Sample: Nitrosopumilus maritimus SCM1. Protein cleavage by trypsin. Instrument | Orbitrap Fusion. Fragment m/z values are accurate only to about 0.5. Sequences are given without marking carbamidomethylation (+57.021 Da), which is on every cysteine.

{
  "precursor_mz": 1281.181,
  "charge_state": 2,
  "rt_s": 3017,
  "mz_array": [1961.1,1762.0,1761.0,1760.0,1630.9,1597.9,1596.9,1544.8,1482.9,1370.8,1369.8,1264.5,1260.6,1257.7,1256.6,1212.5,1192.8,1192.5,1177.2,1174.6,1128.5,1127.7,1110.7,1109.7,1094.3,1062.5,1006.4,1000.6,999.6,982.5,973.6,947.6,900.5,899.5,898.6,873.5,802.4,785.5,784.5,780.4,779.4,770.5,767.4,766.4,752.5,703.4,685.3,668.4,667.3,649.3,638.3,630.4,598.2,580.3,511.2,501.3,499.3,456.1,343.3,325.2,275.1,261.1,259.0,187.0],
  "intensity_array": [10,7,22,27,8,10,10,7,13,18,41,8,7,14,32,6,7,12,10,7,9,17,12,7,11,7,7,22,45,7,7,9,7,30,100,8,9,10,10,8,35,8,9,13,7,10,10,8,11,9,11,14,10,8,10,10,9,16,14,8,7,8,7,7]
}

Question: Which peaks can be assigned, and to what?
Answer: {"y2+ +QK": 275.1, "y4+ +LI": 501.3, "y5+ +E": 630.4, "y8+ +PGN": 898.6, "y9+ +T": 999.6, "y10+ +Q": 1127.7, "y11+ +E": 1256.6, "y12+ +L": 1369.8, "y13+ +I": 1482.9, "y14+ +N": 1596.9, "y15+ +Y": 1760.0, "b2+ +SV": 187.0, "b7+": 703.4, "b8+ +V": 802.4, "b11+ +YNI": 1192.5, "b16+": 1761.0, "y9-NH3+": 982.5, "y10-H2O+": 1109.7, "y10-NH3+": 1110.7, "b4-H2O+": 343.3, "b5-H2O+": 456.1, "b7-H2O+": 685.3, "b9-H2O+": 947.6, "b10-NH3+": 1062.5, "b11-H2O+": 1174.6, "b14-H2O+": 1544.8, "b8-H2O+ or y7-NH3+": 784.5, "y8+ isotope": 899.5, "y9+ isotope": 1000.6, "y10+ isotope": 1128.5, "y11+ isotope": 1257.7, "y12+ isotope": 1370.8, "y14+ isotope": 1597.9, "b16+ isotope": 1762.0}

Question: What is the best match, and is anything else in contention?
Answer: SVSSIQTVYNILEQTPGNELIQK 0.99

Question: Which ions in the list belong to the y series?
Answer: y2, y4, y5, y8, y9, y10, y11, y12, y13, y14 and y15.

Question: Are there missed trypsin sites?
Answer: Count: 0.